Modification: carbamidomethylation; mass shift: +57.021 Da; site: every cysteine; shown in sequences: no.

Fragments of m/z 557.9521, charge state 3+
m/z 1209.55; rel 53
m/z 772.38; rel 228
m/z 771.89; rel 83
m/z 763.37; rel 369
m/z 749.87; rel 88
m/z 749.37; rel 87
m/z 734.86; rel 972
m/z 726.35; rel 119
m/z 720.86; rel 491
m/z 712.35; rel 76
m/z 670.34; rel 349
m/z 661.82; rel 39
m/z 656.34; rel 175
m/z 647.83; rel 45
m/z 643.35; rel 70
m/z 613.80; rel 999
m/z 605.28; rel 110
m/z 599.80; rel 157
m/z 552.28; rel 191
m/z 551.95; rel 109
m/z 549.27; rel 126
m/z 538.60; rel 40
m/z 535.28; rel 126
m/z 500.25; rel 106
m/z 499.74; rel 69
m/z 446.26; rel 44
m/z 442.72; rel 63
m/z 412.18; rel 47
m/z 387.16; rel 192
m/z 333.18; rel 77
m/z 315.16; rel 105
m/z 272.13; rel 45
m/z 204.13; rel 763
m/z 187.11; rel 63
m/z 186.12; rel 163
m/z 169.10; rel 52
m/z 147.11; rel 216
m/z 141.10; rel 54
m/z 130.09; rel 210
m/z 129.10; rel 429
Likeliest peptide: RDDLNNRNVELEGK (prob. 99%)
Mods: none; Molecular formula: C67H114N24O26; Matched intensity: 80%; Cleavages seen: 10 of 13; Protein: Uncharacterized protein LOC113493673 (LOC113493673, A0A7E5VGX5); Protein's organism: Trichoplusia ni; Precursor neutral mass: 1670.834 Da
Peaks accounted for: 613.80 b10(2+); 734.86 b12(2+); 204.13 y2; 129.10 y1-18; 763.37 b13(2+); 670.34 b11(2+); 147.11 y1; 130.09 y1-17; 387.16 b3; 552.28 p-17(3+); 186.12 y2-18; 549.27 b9(2+); 726.35 b12-17(2+); 605.28 b10-17(2+); 551.95 p-18(3+); 500.25 b4; 315.16 y3-18; 749.87 y13-18(2+)+i; 749.37 y13-18(2+); 333.18 y3; 643.35 y11(2+); 499.74 b8(2+); 442.72 b7(2+); 187.11 y2-17; 1209.55 b10-17; 272.13 b2; 446.26 y4; 661.82 b11-17(2+)

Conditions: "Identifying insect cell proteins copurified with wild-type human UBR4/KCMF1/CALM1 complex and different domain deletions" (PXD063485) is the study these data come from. Organism of origin: Trichoplusia ni. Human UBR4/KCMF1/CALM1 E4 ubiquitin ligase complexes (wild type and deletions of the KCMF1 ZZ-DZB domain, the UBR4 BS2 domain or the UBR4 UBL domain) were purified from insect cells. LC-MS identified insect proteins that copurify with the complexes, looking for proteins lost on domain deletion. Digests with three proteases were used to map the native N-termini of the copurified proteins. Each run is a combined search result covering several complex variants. The sample: strain: High Five cells; material: purified recombinant human UBR4/KCMF1/CALM1 complex with copurified insect proteins; extract: HisTrap affinity and size-exclusion purification. The peptides result from digestion with trypsin. The instrument in this experiment was Orbitrap Exploris 480; ions were fragmented by HCD.